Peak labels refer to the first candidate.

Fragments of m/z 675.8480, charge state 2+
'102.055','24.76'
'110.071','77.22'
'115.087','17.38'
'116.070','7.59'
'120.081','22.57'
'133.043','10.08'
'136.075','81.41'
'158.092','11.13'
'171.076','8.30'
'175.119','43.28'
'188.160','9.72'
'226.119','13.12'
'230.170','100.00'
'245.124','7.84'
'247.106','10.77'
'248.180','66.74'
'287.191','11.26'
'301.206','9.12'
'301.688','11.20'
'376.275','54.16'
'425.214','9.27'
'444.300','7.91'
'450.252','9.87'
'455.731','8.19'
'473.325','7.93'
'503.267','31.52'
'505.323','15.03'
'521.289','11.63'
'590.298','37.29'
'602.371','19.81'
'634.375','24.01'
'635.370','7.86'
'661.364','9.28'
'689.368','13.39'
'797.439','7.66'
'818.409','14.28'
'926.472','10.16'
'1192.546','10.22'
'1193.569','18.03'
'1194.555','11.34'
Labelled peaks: 175.12 [y1 +R]; 425.21 [y3 +YS]; 287.19 [b1 +(tmt)-G]; 521.29 [b3 +SF]; 634.38 [b4 +L]; 797.44 [b5 +Y]; 926.47 [b6 +E]; 158.09 [y1-NH3]; 245.12 [y2-NH3]; 102.06 [imm(E)]; 120.08 [imm(F)]; 136.08 [imm(Y)]; 230.17 [tag ion]
Interpretation: (tmt)-GSFLYEYSR, 99%
PTMs: a TMT 6/10/11-plex tag on the N-terminus
Elemental formula: C60[13C]4H92N13[15N]O18
Precursor error: -0.3 ppm
Intensity explained: 41%
Cleavages seen: 6 of 8
Measured neutral mass: 1349.681 Da
Cleavage: one end was not made by the enzyme
Order taken from the database: S2-F3, Y7-S8

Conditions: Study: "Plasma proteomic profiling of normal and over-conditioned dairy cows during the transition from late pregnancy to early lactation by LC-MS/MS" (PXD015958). The sample material stems from Bos taurus. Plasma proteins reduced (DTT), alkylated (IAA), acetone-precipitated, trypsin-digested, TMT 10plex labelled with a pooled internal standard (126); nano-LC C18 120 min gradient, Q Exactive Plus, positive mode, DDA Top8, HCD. Sample conditions: strain: Holstein; material: blood plasma. Proteins were cut into peptides with trypsin. For these measurements the instrument was Q Exactive Plus.